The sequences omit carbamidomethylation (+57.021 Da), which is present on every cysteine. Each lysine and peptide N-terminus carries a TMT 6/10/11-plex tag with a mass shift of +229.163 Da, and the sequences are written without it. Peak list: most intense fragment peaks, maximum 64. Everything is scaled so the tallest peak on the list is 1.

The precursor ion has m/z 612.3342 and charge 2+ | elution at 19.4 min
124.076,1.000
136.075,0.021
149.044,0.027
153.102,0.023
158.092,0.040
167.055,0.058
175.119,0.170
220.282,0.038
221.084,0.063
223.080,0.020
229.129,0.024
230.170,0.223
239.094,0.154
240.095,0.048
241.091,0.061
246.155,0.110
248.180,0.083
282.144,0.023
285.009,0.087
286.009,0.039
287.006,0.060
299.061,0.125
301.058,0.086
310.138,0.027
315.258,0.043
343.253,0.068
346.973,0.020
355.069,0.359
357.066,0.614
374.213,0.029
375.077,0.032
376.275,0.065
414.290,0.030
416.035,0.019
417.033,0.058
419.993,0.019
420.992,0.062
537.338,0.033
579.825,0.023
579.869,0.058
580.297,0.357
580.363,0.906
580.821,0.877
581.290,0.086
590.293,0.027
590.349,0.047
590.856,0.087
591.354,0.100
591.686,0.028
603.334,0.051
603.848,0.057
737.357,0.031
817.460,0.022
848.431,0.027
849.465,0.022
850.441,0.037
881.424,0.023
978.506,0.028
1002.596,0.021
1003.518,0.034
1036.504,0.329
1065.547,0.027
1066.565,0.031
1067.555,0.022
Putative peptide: IGSYAQEAR
Match probability: 75%
Alternatives: none found
Precursor neutral mass: 1222.654 Da
Ion assignments:
mz,ion
136.075,Imm-Y
158.092,y1-NH3
175.119,y1
229.129,y2-NH3
230.170,tag ion
246.155,y2
315.258,a1
343.253,b1
737.357,y6
849.465,b6
978.506,b7

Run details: The sample originates from Oceanidesulfovibrio marinus. Recorded for this sample: run type: fraction series; strain: CS1; material: cells. The protein sample was treated with trypsin for digestion. Which instrument and fragmentation? Q Exactive Plus and HCD.